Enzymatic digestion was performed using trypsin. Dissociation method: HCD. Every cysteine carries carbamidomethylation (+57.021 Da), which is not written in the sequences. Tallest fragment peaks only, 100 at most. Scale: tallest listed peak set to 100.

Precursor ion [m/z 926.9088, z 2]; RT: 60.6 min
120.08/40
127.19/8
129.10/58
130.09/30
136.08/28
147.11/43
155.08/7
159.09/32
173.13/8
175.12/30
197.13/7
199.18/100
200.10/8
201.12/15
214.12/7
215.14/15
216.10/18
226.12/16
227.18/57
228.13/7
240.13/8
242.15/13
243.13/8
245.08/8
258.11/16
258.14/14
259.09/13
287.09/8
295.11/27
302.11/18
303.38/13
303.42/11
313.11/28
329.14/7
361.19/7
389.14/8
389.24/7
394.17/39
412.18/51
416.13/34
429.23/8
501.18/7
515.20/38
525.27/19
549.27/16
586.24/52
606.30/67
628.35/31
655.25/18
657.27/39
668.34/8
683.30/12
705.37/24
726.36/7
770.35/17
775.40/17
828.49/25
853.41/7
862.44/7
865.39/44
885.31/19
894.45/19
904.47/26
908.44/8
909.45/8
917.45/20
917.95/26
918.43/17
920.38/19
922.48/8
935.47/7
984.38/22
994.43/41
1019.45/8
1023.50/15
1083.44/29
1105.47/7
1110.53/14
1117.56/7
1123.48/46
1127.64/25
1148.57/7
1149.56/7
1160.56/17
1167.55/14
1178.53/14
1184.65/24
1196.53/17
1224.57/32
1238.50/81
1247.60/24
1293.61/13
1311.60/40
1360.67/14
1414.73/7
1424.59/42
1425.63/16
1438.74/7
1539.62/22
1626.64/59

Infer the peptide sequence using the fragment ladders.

Precursor neutral mass is 1851.803 Da (m/z 926.9088, charge state 2+).

y series, C-terminal residue first, counted from water plus a proton (19.018):
y1 147.11: +128.09 = K
y3 389.24: +242.13 = a gap that fits E + L/I, or K + N (order open)
y4 549.27: +160.03 = C(+57.02)
y5 606.30: +57.03 = G
y7 865.39: +259.09 = a gap that fits C(+57.02) + V, or M + Q (order open)
y8 994.43: +129.04 = E
y9 1123.48: +129.05 = E
y10 1238.50: +115.02 = D
y11 1424.59: +186.09 = W
y12 1539.62: +115.03 = D
y13 1626.64: +87.02 = S
From the end of the y ladder to the whole peptide (MH+): 226.17 = a gap consistent with L/I + L/I

b ladder from the N-terminus, baseline proton = 1.007:
b2 227.18: +226.17 = a gap consistent with L/I + L/I
b4 429.23: +202.05 = a gap that fits D + S (order open)

Sequence with mass gaps: [226.17]SDWDEE[259.09]GC[242.13]K.

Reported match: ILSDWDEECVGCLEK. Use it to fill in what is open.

IL accounts for the 226.17 gap (calc. 226.168).
C(cam)V accounts for the 259.09 gap (calc. 259.099).
LE accounts for the 242.13 gap (calc. 242.127).
Calculated mass 1851.802 Da; observed 1851.803 Da.

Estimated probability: 0.99
Peaks accounted for:
ion	m/z
a2	199.18
y10	1238.50
y5	606.30
y13	1626.64
y1-H2O	129.10
b2	227.18
y9	1123.48
y7	865.39
y1	147.11
y11	1424.59
y8	994.43
imm(W)	159.09
y1-NH3	130.09
y12	1539.62
y4	549.27
y2-H2O	258.14
b4	429.23
internal SDW	389.14
y9-H2O	1105.47
y3	389.24